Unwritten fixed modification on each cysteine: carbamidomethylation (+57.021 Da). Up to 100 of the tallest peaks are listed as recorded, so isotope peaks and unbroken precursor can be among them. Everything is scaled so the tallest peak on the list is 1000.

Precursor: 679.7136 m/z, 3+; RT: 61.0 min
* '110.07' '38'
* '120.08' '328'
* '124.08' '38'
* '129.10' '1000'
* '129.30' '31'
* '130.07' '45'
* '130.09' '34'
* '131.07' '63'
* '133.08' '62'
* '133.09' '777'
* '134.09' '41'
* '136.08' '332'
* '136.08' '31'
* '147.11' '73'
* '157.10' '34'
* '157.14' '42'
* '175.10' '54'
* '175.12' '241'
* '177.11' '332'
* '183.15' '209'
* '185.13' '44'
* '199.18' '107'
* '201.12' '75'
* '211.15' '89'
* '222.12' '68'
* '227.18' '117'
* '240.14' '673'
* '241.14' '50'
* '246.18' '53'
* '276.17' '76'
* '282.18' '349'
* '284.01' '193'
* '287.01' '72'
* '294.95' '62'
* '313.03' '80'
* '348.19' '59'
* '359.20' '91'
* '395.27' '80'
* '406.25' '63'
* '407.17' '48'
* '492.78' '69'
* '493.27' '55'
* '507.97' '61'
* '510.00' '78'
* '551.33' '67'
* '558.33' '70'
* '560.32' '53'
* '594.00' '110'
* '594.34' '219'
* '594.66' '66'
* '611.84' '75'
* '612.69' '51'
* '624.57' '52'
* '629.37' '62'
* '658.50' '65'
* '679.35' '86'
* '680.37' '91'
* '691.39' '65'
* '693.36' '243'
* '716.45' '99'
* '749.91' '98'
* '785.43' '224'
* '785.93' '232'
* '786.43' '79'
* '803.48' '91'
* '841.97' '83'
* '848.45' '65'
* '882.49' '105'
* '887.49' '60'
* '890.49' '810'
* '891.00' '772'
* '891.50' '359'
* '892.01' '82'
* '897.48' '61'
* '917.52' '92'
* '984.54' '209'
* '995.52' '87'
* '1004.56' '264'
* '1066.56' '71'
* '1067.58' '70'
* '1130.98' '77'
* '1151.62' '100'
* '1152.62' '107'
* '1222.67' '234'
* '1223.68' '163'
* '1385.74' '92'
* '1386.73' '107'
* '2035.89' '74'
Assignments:
175.12: y1+ +R
716.45: y6+
803.48: y7+ +S
917.52: y8+ +N
1004.56: y9+ +S
1151.62: y10+ +F
1222.67: y11+ +A
611.84: y11++
1385.74: y12+ +Y
693.36: y12++
749.91: y13++ +L
785.43: y14++ +A
841.97: y15++ +L
890.49: y16++ +P
594.00: y16+++
240.14: b2-H2O+
282.18: PLA internal
348.19: ALY internal
395.27: PLAL internal
558.33: PLALY internal
629.37: PLALYA internal
120.08: immonium F
136.08: immonium Y
241.14: b2-H2O+ iso1
594.34: y16+++ iso1
785.93: y14++ iso1
786.43: y14++ iso2
891.00: y16++ iso1
891.50: y16++ iso2
892.01: y16++ iso3
1152.62: y10+ iso1
1223.68: y11+ iso1
Best match: EKPLALYAFSNSSQVVKR (high)
Formula: C92H149N25O27 | Monoisotopic mass: 2036.1055 Da | Precursor error: +6.6 ppm | Cleavages seen: 12 of 17 | Protein: Aldehyde dehydrogenase family 3 member B1 (ALDH3B1, P43353) | Observed mass: 2036.119 Da

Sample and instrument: Species: Homo sapiens. Proteolytic enzyme: trypsin. Peptide fragmentation: HCD.